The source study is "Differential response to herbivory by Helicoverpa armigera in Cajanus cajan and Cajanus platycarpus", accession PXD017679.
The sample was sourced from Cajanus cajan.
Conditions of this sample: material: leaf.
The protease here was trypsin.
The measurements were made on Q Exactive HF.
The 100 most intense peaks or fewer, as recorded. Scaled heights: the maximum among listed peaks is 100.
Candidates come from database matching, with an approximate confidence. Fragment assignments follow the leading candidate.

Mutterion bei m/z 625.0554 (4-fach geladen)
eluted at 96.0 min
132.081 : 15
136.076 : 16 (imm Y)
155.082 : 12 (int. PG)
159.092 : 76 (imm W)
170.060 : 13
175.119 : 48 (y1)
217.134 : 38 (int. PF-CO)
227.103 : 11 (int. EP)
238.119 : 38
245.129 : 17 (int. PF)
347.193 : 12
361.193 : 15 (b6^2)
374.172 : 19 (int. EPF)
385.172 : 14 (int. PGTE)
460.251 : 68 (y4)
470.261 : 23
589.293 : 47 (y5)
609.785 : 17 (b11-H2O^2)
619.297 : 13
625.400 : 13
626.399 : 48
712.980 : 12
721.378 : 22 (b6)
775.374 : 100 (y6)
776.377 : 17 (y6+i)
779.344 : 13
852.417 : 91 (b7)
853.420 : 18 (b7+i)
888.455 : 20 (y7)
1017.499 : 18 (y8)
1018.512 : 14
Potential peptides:
* HVLHAYMPGTEPFELWEGLDR [90%]
Modified residues: none
Chemical formula: C115H165N29O32S
Monoisotopic mass: 2496.1896 Da
Share of listed intensity explained: 76%
Bonds covered: 8 of 20
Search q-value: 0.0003
From protein: Amine oxidase domain-containing protein (KK1_025994, A0A151SBF7)
Organism: Cajanus cajan
Measured neutral mass: 2496.192 Da